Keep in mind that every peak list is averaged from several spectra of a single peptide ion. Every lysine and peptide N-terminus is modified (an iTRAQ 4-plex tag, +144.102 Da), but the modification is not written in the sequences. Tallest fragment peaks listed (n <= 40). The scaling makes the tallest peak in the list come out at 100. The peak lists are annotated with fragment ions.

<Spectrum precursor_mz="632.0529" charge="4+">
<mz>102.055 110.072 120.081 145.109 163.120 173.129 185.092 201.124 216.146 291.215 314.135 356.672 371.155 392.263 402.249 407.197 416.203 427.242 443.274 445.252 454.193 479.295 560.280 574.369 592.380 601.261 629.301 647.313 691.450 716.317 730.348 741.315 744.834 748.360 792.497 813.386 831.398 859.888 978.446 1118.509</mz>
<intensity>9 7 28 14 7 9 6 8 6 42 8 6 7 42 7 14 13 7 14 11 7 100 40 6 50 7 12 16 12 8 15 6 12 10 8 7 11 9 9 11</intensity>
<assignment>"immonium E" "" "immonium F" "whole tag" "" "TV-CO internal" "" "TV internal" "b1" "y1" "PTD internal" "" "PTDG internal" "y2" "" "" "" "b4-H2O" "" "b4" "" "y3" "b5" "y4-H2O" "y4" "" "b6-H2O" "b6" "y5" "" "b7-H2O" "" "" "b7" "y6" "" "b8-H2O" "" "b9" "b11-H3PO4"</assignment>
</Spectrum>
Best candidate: AASADSTTEGT[+79.9663]PTDGFTVLSTK, likely / AASADSTTEGTPT[+79.9663]DGFTVLSTK, unlikely / AASADSTT[+79.9663]EGTPTDGFTVLSTK, unlikely
Same sequence; the site is what is uncertain.
Protein: Core histone macro-H2A.1 (Macroh2a1, Q9QZQ8) | Protein's organism: Mus musculus

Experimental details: The material is from Mus musculus. Method used for fragmentation: HCD.